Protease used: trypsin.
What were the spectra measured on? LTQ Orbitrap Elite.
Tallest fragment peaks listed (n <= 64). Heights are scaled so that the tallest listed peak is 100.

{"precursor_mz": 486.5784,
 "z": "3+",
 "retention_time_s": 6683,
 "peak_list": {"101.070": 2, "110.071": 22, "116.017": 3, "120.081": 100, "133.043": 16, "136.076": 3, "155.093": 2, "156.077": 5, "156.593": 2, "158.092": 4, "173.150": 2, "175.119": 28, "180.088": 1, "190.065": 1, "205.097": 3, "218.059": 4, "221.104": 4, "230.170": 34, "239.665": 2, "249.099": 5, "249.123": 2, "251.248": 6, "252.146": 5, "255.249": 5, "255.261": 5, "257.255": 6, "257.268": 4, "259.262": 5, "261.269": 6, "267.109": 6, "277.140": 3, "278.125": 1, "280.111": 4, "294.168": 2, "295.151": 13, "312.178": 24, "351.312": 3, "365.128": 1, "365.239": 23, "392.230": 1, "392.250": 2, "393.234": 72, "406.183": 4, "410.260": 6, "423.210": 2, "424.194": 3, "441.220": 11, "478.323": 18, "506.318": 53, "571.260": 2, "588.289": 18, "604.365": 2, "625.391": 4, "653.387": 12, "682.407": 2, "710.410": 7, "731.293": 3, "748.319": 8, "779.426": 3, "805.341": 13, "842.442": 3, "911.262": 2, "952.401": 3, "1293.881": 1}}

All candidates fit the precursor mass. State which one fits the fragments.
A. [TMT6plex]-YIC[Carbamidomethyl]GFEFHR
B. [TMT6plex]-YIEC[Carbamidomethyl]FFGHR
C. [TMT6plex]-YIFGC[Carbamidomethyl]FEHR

Option C, [TMT6plex]-YIFGC[Carbamidomethyl]FEHR.

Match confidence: 0.99
Explained peaks:
ion	m/z
Imm-H	110.071
Imm-F	120.081
Imm-C(cam)	133.043
Imm-Y	136.076
y2^2	156.593
y1-NH3	158.092
y1	175.119
internal GC[Carbamidomethyl]-CO	190.065
internal FG	205.097
internal GC[Carbamidomethyl]	218.059
intact tag	230.170
internal EH-H2O	249.099
internal EH	267.109
y2-H2O	294.168
y2-NH3	295.151
y2	312.178
internal FGC[Carbamidomethyl]	365.128
a1	365.239
b1	393.234
y3-H2O	423.210
y3-NH3	424.194
y3	441.220
a2	478.323
b2	506.318
y4-NH3	571.260
y4	588.289
a3	625.391
b3	653.387
b4	710.410
y5-NH3	731.293
y5	748.319
y6	805.341
y7	952.401